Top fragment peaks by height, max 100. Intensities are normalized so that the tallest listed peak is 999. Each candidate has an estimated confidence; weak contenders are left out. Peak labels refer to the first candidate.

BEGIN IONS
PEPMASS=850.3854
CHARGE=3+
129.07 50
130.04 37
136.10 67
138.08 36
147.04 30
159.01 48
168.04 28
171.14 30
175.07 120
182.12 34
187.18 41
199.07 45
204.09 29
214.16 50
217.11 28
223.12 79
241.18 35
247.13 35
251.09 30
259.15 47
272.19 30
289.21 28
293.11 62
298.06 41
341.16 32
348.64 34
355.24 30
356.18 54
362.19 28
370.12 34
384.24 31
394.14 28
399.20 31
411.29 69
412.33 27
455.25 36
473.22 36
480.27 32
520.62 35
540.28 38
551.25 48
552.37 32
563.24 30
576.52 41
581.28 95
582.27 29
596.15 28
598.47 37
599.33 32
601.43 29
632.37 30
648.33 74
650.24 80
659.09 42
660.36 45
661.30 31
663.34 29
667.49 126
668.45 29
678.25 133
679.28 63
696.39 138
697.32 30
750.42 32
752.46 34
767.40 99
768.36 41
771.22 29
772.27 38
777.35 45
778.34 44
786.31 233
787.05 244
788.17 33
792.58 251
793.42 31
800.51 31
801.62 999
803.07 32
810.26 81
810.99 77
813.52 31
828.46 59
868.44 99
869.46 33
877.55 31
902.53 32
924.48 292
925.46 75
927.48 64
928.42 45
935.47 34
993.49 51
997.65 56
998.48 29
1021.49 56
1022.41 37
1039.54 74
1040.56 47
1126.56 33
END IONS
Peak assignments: y1 = 175.07; y3 = 411.29; y4 = 540.28; y6 = 696.39; y7 = 767.40; y8 = 868.44; y10 = 1126.56; b4 = 473.22; b7 = 828.46; y21-H2O+++ = 801.62; b2-NH3 = 199.07; b7-H2O = 810.26; b14-H3PO4++ or b21+++ = 792.58; y6 isotope = 697.32; y7 isotope = 768.36; y8 isotope = 869.46
Candidate: KSEQPEEVLSS(+79.97)EEETAGVEHVR, 55%; or KSEQPEEVLS(+79.97)SEEETAGVEHVR, 45%
Protein: Receptor-type tyrosine-protein phosphatase N2 (Ptprn2, P80560) | Position in protein: 413-434 | Organism: Mus musculus | Precursor neutral mass: 2548.134 Da

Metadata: The specimen is from Mus musculus. Measurements were performed with Orbitrap Fusion Lumos as the instrument. Fragment tolerance: 0.5 m/z.